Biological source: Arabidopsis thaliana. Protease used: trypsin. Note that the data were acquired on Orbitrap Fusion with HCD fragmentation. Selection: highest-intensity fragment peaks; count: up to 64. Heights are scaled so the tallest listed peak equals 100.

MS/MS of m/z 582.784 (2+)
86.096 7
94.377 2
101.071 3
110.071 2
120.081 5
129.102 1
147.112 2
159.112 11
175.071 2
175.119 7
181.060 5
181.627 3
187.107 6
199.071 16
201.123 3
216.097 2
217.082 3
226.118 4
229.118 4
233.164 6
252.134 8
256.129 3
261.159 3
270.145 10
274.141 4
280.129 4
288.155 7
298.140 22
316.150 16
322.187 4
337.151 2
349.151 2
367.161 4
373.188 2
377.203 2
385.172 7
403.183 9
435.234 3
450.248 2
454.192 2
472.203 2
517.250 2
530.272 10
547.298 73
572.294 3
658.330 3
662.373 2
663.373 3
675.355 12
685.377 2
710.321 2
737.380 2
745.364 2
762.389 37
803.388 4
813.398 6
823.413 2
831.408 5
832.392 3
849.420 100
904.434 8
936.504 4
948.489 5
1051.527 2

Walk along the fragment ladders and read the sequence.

The precursor has m/z 582.784 and charge 2+, which gives a neutral mass of 1163.553 Da.

Series: y; read from: C-terminus; start: water plus a proton (19.018):
y1 175.119: +156.101 = R
y2 322.187: +147.068 = F
y3 450.248: +128.061 = Q
y4 547.298: +97.050 = P
y5 675.355: +128.057 = Q
y6 762.389: +87.034 = S
y7 849.420: +87.031 = S
y8 948.489: +99.069 = V
End of the y ladder to MH+: 216.07 = a mass that would fit D + T, or E + S

From the N-terminus, the b series, with one proton (1.007) as its origin:
b2 217.082: +216.075 = a mass that would fit C + L/I, or D + T, or E + S
b3 316.150: +99.068 = V
b4 403.183: +87.033 = S

Sequence with mass gaps: [gap 216.075]VSSQPQFR.

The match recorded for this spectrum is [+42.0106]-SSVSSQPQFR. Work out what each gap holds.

The gap of 216.075 is [+42.0106]-SS, calculated 216.075.
Peptide mass: 1163.557 Da (calculated).

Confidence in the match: very high, 99%
Ion assignments:
imm(Q): 101.071
imm(F): 120.081
internal SV-CO: 159.112
internal SS: 175.071
y1: 175.119
internal SV: 187.107
b2-H2O: 199.071
internal SQ: 216.097
b2: 217.082
internal QP: 226.118
internal SVS-H2O: 256.129
internal SVS: 274.141
a3: 288.155
b3-H2O: 298.140
b3: 316.150
y2: 322.187
y6-NH3²⁺: 373.188
b4-H2O: 385.172
b4: 403.183
y3: 450.248
b5-H2O: 472.203
y4-NH3: 530.272
y4: 547.298
y5-NH3: 658.330
y5: 675.355
y6-NH3: 745.364
y6: 762.389
y7-H2O: 831.408
y7-NH3: 832.392
y7: 849.420
y8: 948.489